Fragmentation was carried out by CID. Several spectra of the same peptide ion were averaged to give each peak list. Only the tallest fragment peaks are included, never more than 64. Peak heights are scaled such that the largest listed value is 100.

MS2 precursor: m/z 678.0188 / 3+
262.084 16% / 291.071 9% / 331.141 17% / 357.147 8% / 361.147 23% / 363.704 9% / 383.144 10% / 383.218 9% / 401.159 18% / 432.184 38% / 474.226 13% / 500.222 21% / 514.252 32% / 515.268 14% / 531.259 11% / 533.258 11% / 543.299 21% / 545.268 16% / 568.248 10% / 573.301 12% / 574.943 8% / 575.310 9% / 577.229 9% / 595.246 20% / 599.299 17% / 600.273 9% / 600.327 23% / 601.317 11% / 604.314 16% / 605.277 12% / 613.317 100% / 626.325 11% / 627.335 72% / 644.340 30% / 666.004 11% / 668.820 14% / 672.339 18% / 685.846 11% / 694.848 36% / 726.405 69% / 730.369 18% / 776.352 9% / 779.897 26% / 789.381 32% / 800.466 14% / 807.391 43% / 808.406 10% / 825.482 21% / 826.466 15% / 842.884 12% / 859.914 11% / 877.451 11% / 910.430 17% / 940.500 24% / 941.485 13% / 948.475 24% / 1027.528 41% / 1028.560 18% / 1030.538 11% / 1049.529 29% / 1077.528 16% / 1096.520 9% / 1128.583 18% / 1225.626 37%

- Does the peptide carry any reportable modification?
  Yes, as follows: carbamidomethylation on C4.

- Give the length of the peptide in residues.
  Number of residues: 18.

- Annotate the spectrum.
  514.252: y4, 627.335: y5, 726.405: y6, 363.704: y6²⁺, 825.482: y7, 940.500: y8, 1027.528: y9, 1128.583: y10, 1225.626: y11, 613.317: y11²⁺, 694.848: y12²⁺, 730.369: y13²⁺, 779.897: y14²⁺, 859.914: y15²⁺, 910.430: y16²⁺, 474.226: b4, 573.301: b5, 644.340: b6, 807.391: b7, 604.314: y11-H2O²⁺, 685.846: y12-H2O²⁺, 626.325: b6-H2O, 789.381: b7-H2O, 672.339: prec-NH3³⁺, 262.084: internal TC[+57.0215], 331.141: internal C[+57.0215]VA, 361.147: internal TC[+57.0215]V, 401.159: internal PTSD, 432.184: internal TC[+57.0215]VA, 500.222: internal PTSDV, 599.299: internal PTSDVV, 808.406: b7 13C

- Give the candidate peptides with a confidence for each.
  VLTC[+57.0215]VAYPTSDVVIETHK, probability 0.99

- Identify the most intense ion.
  m/z 613.317 corresponds to y11²⁺, i.e. the last 11 residues (PTSDVVIETHK), charge 2+.

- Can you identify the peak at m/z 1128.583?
  The identity of the m/z 1128.583 peak is y10: the last 10 residues (TSDVVIETHK), charge 1+.